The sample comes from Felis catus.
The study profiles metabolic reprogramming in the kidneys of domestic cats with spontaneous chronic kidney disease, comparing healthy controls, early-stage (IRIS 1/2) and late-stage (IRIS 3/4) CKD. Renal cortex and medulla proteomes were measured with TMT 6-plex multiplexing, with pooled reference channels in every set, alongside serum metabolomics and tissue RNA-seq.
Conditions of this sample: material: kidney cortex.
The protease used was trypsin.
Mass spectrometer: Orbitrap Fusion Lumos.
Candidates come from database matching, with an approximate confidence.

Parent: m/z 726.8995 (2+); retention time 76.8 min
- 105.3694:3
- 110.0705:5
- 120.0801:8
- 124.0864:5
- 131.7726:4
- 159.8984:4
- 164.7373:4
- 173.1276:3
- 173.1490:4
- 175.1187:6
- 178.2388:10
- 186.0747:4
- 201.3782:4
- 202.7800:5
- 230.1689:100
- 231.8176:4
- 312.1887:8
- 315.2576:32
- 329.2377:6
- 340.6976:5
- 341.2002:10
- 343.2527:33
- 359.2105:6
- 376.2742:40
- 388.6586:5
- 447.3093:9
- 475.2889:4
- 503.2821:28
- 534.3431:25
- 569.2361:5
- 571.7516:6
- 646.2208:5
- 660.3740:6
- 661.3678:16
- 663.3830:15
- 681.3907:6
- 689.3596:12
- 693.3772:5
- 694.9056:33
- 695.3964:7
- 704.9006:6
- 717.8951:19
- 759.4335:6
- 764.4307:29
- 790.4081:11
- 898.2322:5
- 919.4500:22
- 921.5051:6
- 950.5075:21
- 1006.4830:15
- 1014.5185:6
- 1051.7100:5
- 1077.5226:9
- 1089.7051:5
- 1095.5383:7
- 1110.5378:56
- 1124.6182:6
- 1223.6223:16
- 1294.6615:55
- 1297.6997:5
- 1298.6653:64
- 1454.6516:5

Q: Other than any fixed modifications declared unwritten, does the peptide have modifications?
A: Yes, this peptide has a TMT 6/10/11-plex tag on the N-terminus, carbamidomethylation on C2 and a TMT 6/10/11-plex tag on K8.

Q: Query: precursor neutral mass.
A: 1451.784 Da; that is (m/z − 1.00728) times 2.

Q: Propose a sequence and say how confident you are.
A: (tmt)-IC(cam)WTESAK(tmt), very strong

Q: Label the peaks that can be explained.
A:
| m/z | ion |
|---|---|
| 376.2742 | y1 |
| 447.3093 | y2 |
| 534.3431 | y3 |
| 663.3830 | y4 |
| 764.4307 | y5 |
| 950.5075 | y6 |
| 1110.5378 | y7 |
| 343.2527 | b1 |
| 503.2821 | b2 |
| 689.3596 | b3 |
| 790.4081 | b4 |
| 919.4500 | b5 |
| 1006.4830 | b6 |
| 1077.5226 | b7 |
| 315.2576 | a1 |
| 475.2889 | a2 |
| 661.3678 | a3 |
| 717.8951 | precursor-18^2 |
| 230.1689 | intact tag |

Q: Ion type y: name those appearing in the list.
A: y1, y2, y3, y4, y5, y6 and y7.

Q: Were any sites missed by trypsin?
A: No site was missed.

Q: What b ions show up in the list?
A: b1, b2, b3, b4, b5, b6 and b7.

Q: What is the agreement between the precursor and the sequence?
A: Since the calculated m/z is 726.8997, the error works out to -0.3 ppm.